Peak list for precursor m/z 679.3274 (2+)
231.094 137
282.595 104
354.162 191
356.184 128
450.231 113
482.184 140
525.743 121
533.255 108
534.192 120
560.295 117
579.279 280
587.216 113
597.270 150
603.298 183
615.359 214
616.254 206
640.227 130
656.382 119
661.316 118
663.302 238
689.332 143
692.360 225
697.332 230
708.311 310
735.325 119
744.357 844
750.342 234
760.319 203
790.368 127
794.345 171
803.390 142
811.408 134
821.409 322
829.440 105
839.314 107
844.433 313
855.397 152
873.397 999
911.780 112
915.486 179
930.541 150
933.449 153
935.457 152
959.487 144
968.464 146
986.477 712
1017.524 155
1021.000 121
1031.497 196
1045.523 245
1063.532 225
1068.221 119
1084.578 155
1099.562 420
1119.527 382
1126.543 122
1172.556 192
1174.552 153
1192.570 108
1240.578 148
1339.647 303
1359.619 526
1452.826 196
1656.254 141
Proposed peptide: EEILEKSFSEF 99%
Formula: C62H92N12O22
Calculated monoisotopic mass: 1356.6449 Da
Error: -3.4 ppm
Share of listed intensity explained: 37%
Cleavages seen: 8 of 10
From protein: Heterogeneous nuclear ribonucleoprotein R (HNRNPR, O43390)
Protein's organism: Homo sapiens
Fragment ions: 231.094 a2; 354.162 b3-H2O; 450.231 internal KSFS; 616.254 y5; 744.357 y6; 811.408 b7-H2O; 829.440 b7; 855.397 y7-H2O; 873.397 y7; 959.487 b8-NH3; 968.464 y8-H2O; 986.477 y8; 1045.523 b9-H2O; 1063.532 b9; 1099.562 y9; 1174.552 b10-H2O; 1192.570 b10

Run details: The sample was obtained from Homo sapiens. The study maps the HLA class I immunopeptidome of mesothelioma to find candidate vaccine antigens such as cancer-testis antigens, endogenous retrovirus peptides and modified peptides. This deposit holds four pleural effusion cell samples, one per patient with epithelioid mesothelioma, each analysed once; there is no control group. Experimental condition: material: pleural effusion cells; clinical group: epithelioid malignant pleural mesothelioma; extract: HLA class I peptides (W6/32 immunoprecipitation). Note that the peptides were measured with no protease digestion. The peptides were measured on Bruker Daltonics timsTOF series.